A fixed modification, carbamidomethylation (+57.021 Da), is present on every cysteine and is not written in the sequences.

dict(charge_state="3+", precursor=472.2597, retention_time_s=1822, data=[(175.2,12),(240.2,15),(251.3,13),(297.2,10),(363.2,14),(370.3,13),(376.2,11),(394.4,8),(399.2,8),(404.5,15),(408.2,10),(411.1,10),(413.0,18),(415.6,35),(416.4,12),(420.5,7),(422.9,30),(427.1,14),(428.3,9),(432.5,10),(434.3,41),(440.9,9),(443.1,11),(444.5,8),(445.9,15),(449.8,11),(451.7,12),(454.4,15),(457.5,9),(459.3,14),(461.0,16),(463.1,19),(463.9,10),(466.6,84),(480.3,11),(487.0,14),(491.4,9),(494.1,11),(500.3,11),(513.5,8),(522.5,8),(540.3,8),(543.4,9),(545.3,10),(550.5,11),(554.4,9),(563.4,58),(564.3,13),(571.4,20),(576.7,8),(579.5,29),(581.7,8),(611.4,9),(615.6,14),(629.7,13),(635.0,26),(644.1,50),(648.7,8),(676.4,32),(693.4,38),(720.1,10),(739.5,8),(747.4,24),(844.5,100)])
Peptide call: KEGQKPALEASTR
Probability: 99%
Modifications: none; Molecular formula: C59H103N19O21; Monoisotopic mass: 1413.7576 Da; Explained intensity: 50%; Backbone bonds with an ion: 10 of 12; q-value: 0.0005; Protein match: Zinc finger protein 638 isoform X2 (ZNF638, A0ABM5GKU6); Location: 1497-1509; Protein's organism: Pogona vitticeps; Neutral mass: 1413.757 Da; Stretches of unproven order: G3-Q4, S11-T12
Assigned peaks:
mz,ion
175.2,y1
297.2,b3-H2O
363.2,y3
370.3,b7^2
422.9,y8^2
434.3,y4
466.6,p-H2O^3
487.0,y9^2
491.4,b9^2
563.4,y5
564.3,y5 M+1
571.4,b5
579.5,y11^2
644.1,y12^2
676.4,y6
739.5,b7
747.4,y7
844.5,y8

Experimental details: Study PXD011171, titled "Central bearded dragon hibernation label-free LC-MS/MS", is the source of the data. The sample derives from Pogona vitticeps. Digest: trypsin. The instrument was Orbitrap Fusion Lumos. Fragment masses are of low resolution, good to about 0.5 m/z.